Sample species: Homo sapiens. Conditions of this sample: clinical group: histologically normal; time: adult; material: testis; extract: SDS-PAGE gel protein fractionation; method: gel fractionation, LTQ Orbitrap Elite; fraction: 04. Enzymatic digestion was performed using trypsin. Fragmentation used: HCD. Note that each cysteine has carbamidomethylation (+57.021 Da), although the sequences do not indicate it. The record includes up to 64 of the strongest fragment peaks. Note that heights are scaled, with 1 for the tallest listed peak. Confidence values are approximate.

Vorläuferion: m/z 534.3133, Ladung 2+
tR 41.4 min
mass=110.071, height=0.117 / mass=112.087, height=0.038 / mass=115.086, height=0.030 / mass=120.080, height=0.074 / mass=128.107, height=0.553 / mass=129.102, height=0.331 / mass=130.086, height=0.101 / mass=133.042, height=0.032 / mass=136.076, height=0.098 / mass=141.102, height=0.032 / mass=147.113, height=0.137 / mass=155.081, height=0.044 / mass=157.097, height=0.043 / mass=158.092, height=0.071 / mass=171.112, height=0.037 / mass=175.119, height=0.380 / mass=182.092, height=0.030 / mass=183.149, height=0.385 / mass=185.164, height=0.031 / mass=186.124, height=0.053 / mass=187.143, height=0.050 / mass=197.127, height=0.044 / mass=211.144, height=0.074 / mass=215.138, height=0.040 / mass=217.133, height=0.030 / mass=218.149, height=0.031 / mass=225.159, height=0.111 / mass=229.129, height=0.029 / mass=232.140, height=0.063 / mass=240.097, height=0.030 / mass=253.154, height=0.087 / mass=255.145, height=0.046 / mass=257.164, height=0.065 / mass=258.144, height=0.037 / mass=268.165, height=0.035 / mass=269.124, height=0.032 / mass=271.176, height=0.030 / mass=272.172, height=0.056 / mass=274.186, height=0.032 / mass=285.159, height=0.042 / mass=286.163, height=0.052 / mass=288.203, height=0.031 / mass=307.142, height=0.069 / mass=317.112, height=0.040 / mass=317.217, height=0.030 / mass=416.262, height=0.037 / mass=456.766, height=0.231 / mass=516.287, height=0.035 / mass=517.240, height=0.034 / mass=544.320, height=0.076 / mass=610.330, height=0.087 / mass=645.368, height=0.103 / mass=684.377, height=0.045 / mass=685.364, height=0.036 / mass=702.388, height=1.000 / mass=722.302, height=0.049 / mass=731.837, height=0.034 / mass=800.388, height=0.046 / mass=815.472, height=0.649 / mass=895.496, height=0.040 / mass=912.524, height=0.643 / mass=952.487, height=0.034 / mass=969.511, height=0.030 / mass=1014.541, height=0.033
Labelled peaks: [(175.119, "y1"), (288.203, "y2"), (416.262, "y3"), (544.320, "y4"), (645.368, "y5"), (702.388, "y6"), (815.472, "y7"), (912.524, "y8"), (456.766, "y8^2+"), (253.154, "b2"), (158.092, "y1-NH3"), (271.176, "y2-NH3"), (684.377, "y6-H2O"), (685.364, "y6-NH3"), (895.496, "y8-NH3"), (128.107, "a1"), (225.159, "a2"), (171.112, "internal IG"), (183.149, "internal PI-CO"), (211.144, "internal PI"), (268.165, "internal PIG"), (112.087, "R-NH3 immonium")]
ID: (ac)-LPIGTQQIR
P(correct): 0.99
Modified residues: acetylation on the N-terminus
Molecular formula: C47H82N14O14
Calculated mass: 1066.6135 Da
Mass error: -1.4 ppm
Matched intensity: 67%
Backbone bonds with an ion: 8 of 8
Protein match: Collagen alpha-3(VI) chain (COL6A3, P12111)
Neutral mass: 1066.612 Da
Order taken from the database: none